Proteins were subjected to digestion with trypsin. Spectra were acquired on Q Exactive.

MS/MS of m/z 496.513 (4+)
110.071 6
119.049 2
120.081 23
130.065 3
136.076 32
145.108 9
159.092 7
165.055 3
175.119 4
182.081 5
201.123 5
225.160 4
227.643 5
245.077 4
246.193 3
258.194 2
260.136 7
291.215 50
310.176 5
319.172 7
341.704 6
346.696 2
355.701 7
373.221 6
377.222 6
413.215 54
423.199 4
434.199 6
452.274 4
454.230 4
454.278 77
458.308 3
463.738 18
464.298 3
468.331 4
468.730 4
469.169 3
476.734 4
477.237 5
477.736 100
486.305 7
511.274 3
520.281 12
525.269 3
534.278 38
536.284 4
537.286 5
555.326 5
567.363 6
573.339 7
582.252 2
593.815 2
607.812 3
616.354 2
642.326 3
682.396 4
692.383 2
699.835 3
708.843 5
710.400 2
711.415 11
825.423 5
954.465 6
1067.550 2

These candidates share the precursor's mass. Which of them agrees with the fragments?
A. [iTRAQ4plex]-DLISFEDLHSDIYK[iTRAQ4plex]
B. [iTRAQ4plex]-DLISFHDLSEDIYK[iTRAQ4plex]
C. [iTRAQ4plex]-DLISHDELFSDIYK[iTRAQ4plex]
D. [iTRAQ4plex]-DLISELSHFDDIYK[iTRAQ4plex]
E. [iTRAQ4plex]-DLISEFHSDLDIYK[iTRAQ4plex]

Candidate C.

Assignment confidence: almost certain, 99%
Identified fragments: b7 2+ at 477.736; y2 at 454.278; b6 2+ at 413.215; y1 at 291.215; b8 2+ at 534.278; Y immonium at 136.076; F immonium at 120.081; cleaved tag at 145.108; b4 at 573.339; b5 2+ at 355.701; b1 at 260.136; b3 at 486.305; b2 at 373.221; b7 at 954.465; H immonium at 110.071; y3 at 567.363; b4-H2O at 555.326; b6 at 825.423; y2 2+ at 227.643; b11 2+ at 708.843; internal-ELFS at 477.237; internal-IS at 201.123; internal-DE at 245.077; b7-H2O 2+ at 468.730; y4 at 682.396; b10-H2O 2+ at 642.326; b8-H2O 2+ at 525.269; b11-H2O 2+ at 699.835; a3 at 458.308; internal-SHDE at 469.169; b9 2+ at 607.812; b5-H2O 2+ at 346.696; b5-H2O at 692.383; b8 at 1067.550; b5 at 710.400